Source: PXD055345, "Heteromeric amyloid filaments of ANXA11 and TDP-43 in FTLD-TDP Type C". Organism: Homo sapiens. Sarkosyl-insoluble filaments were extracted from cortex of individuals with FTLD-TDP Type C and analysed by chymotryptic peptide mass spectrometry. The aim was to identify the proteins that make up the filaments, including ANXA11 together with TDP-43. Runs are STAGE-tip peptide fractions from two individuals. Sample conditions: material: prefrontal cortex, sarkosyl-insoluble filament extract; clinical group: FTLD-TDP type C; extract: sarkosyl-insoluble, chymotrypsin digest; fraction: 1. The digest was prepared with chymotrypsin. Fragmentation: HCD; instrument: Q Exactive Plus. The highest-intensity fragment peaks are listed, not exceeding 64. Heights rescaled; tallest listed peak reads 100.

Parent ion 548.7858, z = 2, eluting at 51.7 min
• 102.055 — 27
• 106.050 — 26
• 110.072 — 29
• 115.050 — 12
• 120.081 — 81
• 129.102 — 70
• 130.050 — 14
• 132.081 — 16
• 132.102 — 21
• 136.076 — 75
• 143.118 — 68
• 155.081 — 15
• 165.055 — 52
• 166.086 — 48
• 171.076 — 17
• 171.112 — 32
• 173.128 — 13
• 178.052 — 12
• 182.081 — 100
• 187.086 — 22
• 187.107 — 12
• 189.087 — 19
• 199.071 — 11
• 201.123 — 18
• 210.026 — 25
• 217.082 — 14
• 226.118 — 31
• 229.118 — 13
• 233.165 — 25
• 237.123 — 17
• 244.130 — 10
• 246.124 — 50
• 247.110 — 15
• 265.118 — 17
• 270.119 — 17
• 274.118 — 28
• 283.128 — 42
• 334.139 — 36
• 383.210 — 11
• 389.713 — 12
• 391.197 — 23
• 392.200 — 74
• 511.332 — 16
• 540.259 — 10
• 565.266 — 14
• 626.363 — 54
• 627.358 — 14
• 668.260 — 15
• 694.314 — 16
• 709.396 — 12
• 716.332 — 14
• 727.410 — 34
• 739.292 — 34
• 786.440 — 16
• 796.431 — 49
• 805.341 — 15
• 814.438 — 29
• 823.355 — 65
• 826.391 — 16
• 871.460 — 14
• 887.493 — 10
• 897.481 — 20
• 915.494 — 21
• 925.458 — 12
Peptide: QRLLDTSTY
P(correct): 99%
Mods: none; Chemical formula: C47H77N13O17; Calculated mass: 1095.5560 Da; Error: +0.9 ppm; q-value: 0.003; Protein: Phosphomevalonate kinase (PMVK, Q15126); Position in protein: 60-68; Species: Homo sapiens; Neutral mass: 1095.557 Da
Identified fragments:
mz,ion
182.081,y1
283.128,y2
511.332,b4
626.363,b5
727.410,b6
814.438,b7
915.494,b8
265.118,y2-H2O
709.396,b6-H2O
796.431,b7-H2O
897.481,b8-H2O
887.493,a8
136.076,imm Y